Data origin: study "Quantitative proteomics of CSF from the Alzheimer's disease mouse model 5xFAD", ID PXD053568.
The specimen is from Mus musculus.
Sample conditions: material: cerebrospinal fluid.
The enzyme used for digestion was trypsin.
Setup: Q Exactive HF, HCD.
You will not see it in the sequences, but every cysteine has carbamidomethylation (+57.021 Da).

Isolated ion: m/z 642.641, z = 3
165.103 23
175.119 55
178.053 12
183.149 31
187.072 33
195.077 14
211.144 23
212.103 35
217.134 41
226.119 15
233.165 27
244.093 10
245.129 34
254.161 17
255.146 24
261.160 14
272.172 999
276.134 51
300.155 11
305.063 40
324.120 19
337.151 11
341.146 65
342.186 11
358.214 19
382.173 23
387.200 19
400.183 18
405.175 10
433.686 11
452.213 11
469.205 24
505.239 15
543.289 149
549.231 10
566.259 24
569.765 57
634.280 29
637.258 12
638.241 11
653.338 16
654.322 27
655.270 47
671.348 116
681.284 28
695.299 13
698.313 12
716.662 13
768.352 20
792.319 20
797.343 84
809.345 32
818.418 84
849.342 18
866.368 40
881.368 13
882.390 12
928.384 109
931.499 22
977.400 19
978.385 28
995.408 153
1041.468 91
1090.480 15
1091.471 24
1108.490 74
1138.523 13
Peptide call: NPEPQDQGELFQGVDPR (high, 99%)
Mods: none
Calculated monoisotopic mass: 1924.8915 Da
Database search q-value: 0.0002
Protein match: Neurosecretory protein VGF (Vgf, Q0VGU4)
Residues: 65-81
Protein's organism: Mus musculus
Precursor neutral mass: 1924.901 Da
Order taken from the database: N1-P2, P4-Q5, G13-V14
Peak assignments:
m/z 272.17: y2
m/z 995.41: b9
m/z 543.29: y5
m/z 671.35: y6
m/z 818.42: y7
m/z 1108.49: b10
m/z 341.15: b3
m/z 175.12: y1
m/z 276.13: int. FQ
m/z 655.27: int. PQDQGE
m/z 866.37: b8
m/z 212.10: b2
m/z 187.07: int. GE
m/z 809.35: b7
m/z 978.39: b9-NH3
m/z 681.28: b6
m/z 654.32: y6-NH3
m/z 233.17: int. LF-CO
m/z 255.15: y2-NH3
m/z 566.26: b5
m/z 469.21: int. PQDQ
m/z 1091.47: b10-NH3
m/z 931.50: y8
m/z 792.32: b7-NH3
m/z 324.12: b3-NH3
m/z 387.20: y3
m/z 977.40: b9-H2O
m/z 400.18: int. QGVD
m/z 849.34: b8-NH3
m/z 254.16: y2-H2O
m/z 653.34: y6-H2O
m/z 226.12: int. PQ
m/z 1090.48: b10-H2O
m/z 261.16: int. LF
m/z 195.08: b2-NH3
m/z 695.30: int. PEPQDQ
m/z 452.21: int. PEPQ
m/z 300.16: int. GEL
m/z 549.23: b5-NH3
m/z 244.09: int. QD
Apparently also in the isolation window: FPLMYEENSR, 2+, precursor 643.30. Ions: b2 245.13, b3 358.21, y4 505.24, y5 634.28, y6 797.34, y7 928.38, y8 1041.47, y9 1138.52